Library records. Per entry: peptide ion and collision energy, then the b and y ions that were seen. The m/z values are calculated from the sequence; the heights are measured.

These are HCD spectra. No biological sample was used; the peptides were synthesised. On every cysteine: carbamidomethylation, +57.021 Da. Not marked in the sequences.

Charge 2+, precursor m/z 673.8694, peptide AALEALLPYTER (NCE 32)
143.081 -> 6 (b2)
175.119 -> 6 (y1)
256.166 -> 16 (b3)
304.162 -> 1 (y2)
385.208 -> 13 (b4)
389.708 -> 1 (y6^2)
405.209 -> 2 (y3)
456.245 -> 18 (b5)
568.273 -> 2 (y4)
569.329 -> 12 (b6)
665.325 -> 100 (y5)
682.413 -> 1 (b7)
778.409 -> 45 (y6)
891.493 -> 33 (y7)
962.531 -> 33 (y8)
1091.573 -> 19 (y9)
1204.657 -> 2 (y10)

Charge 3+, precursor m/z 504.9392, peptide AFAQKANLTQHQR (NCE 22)
219.113 -> 19 (b2)
220.622 -> 1 (y3^2)
290.150 -> 3 (b3)
303.178 -> 3 (y2)
335.175 -> 4 (y5^2)
418.208 -> 1 (b4)
422.737 -> 1 (b8^2)
440.236 -> 6 (y3)
448.738 -> 3 (y7^2)
473.261 -> 4 (b9^2)
484.257 -> 6 (y8^2)
548.305 -> 7 (y9^2)
568.295 -> 10 (y4)
605.820 -> 3 (b11^2)
612.334 -> 12 (y10^2)
647.852 -> 100 (y11^2)
669.343 -> 5 (y5)
669.849 -> 1 (b12^2)
721.387 -> 6 (y12^2)
731.383 -> 3 (b7)
844.468 -> 3 (b8)

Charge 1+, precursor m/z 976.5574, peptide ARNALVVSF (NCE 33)
228.146 -> 100 (b2)
342.188 -> 74 (b3)
413.226 -> 61 (b4)
526.310 -> 94 (b5)
625.378 -> 90 (b6)
724.446 -> 75 (b7)
811.478 -> 92 (b8)

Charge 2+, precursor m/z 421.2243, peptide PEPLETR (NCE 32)
175.119 -> 7 (y1)
227.103 -> 20 (b2)
259.650 -> 1 (y4^2)
276.167 -> 9 (y2)
308.177 -> 21 (y5^2)
324.155 -> 1 (b3)
405.209 -> 11 (y3)
518.293 -> 15 (y4)
615.346 -> 100 (y5)
744.389 -> 8 (y6)

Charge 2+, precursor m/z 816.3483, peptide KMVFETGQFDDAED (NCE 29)
134.045 -> 23 (y1)
260.143 -> 11 (b2)
263.087 -> 36 (y2)
334.124 -> 11 (y3)
359.211 -> 78 (b3)
461.229 -> 6 (b8^2)
506.280 -> 49 (b4)
534.763 -> 6 (b9^2)
564.178 -> 3 (y5)
592.276 -> 7 (b10^2)
635.322 -> 68 (b5)
649.790 -> 26 (b11^2)
685.308 -> 9 (b12^2)
711.247 -> 10 (y6)
736.370 -> 41 (b6)
793.391 -> 16 (b7)
896.327 -> 4 (y8)
921.450 -> 100 (b8)
997.375 -> 8 (y9)
1068.518 -> 35 (b9)
1183.545 -> 29 (b10)
1298.572 -> 40 (b11)
1369.609 -> 30 (b12)

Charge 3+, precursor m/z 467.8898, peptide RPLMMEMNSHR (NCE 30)
175.119 -> 84 (y1)
254.161 -> 7 (b2)
312.178 -> 15 (y2)
367.245 -> 30 (b3)
399.210 -> 40 (y3)
498.286 -> 100 (b4)
513.253 -> 67 (y4)
623.280 -> 8 (y10^2)
629.326 -> 52 (b5)
644.293 -> 58 (y5)
758.369 -> 72 (b6)
773.336 -> 36 (y6)
904.376 -> 9 (y7)

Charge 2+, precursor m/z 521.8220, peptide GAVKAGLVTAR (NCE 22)
175.119 -> 5 (y1)
228.134 -> 12 (b3)
347.204 -> 6 (y3)
356.229 -> 10 (b4)
408.259 -> 59 (y8^2)
427.266 -> 37 (b5)
446.272 -> 13 (y4)
457.793 -> 33 (y9^2)
484.288 -> 5 (b6)
493.311 -> 4 (y10^2)
559.356 -> 7 (y5)
597.372 -> 7 (b7)
616.378 -> 63 (y6)
687.415 -> 100 (y7)
696.440 -> 4 (b8)
815.510 -> 19 (y8)

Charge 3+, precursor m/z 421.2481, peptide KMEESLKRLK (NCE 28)
147.113 -> 22 (y1)
260.197 -> 3 (y2)
272.700 -> 2 (y4^2)
372.758 -> 9 (y6^2)
416.298 -> 4 (y3)
437.279 -> 9 (y7^2)
501.801 -> 24 (y8^2)
544.393 -> 13 (y4)
558.316 -> 17 (b9^2)
567.321 -> 100 (y9^2)
605.260 -> 3 (b5)
657.477 -> 3 (y5)
744.509 -> 8 (y6)
873.552 -> 7 (y7)

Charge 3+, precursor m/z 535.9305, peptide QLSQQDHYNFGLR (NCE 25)
175.119 -> 9 (y1)
242.150 -> 12 (b2)
329.182 -> 5 (b3)
345.224 -> 15 (y3)
453.733 -> 16 (y7^2)
492.293 -> 11 (y4)
511.246 -> 26 (y8^2)
575.275 -> 33 (y9^2)
606.336 -> 18 (y5)
631.283 -> 20 (b10^2)
639.305 -> 5 (y10^2)
682.821 -> 100 (y11^2)
739.363 -> 9 (y12^2)
769.399 -> 18 (y6)
906.458 -> 4 (y7)